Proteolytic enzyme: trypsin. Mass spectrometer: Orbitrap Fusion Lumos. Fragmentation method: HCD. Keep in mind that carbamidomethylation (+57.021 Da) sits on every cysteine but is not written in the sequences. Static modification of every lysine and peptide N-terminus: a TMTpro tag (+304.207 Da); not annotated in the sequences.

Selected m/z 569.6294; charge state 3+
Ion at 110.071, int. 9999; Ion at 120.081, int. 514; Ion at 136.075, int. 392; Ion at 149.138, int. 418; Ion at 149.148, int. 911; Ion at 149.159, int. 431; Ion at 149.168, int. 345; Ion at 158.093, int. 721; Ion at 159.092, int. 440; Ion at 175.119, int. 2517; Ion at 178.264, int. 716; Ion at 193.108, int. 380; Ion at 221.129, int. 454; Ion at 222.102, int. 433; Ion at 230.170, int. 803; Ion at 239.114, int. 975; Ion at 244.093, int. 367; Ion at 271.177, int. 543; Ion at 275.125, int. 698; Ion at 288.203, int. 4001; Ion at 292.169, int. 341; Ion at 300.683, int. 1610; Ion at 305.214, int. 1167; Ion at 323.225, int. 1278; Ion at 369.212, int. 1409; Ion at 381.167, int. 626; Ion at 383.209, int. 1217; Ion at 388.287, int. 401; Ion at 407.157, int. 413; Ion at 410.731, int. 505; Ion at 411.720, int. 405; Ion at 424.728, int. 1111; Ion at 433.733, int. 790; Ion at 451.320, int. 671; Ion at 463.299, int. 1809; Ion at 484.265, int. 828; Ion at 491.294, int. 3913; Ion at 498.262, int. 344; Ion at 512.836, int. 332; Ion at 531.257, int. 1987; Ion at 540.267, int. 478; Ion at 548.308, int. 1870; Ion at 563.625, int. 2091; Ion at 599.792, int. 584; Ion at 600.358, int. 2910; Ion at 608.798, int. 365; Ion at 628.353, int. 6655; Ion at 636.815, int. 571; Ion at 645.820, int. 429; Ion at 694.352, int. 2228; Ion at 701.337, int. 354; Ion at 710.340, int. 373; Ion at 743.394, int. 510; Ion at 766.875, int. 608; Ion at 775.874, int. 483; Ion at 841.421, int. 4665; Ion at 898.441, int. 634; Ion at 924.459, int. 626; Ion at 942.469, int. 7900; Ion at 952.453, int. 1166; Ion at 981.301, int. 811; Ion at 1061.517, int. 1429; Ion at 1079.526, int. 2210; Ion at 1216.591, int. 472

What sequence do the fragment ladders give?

With m/z 569.6294 and charge 3+, the precursor has a neutral mass of 1705.866 Da.

y ions: C-terminus first, starting mass water plus a proton (19.018):
y1 175.119: +156.101 = R
y2 288.203: +113.084 = L/I
y 694.352: +406.149 = a gap of unknown composition
y 841.421: +147.069 = F
y 942.469: +101.048 = T
y 1079.526: +137.057 = H
y 1216.591: +137.065 = H
MH+ - last y ion: 490.28 = W with the terminal +304.21

b-ion ladder, read starting at the N-terminus, from a single proton (1.007):
b1 491.294: +490.287 = W with the terminal +304.21
b2 628.353: +137.059 = H

That gives WHHTF<406.149>LR; these steps do not settle the rest. L = Leu or Ile.

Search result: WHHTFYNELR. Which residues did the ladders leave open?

YNE accounts for the 406.149 gap (calc. 406.149).
The peptide's calculated mass is 1705.865 Da.

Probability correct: 99%
Peak annotations: 175.119: y1 +R, 288.203: y2 +L, 694.352: y5 +YNE, 841.421: y6 +F, 942.469: y7 +T, 1079.526: y8 +H, 540.267: y8 2+, 1216.591: y9 +H, 608.798: y9 2+, 491.294: b1 +W, 628.353: b2 +H, 383.209: b3 2+ +H, 433.733: b4 2+ +T, 645.820: b7 2+ +FYN, 710.340: b8 2+ +E, 158.093: y1-NH3, 271.177: y2-NH3, 924.459: y7-H2O, 1061.517: y8-H2O, 531.257: y8-H2O 2+, 599.792: y9-H2O 2+, 424.728: b4-H2O 2+, 498.262: b5-H2O 2+, 636.815: b7-H2O 2+, 701.337: b8-H2O 2+, 463.299: a1, 600.358: a2, 563.625: p-H2O 3+, 239.114: int HT, 244.093: int NE, 275.125: int HH, 407.157: int YNE, 110.071: imm. H, 120.081: imm. F, 136.075: imm. Y, 159.092: imm. W, 305.214: intact tag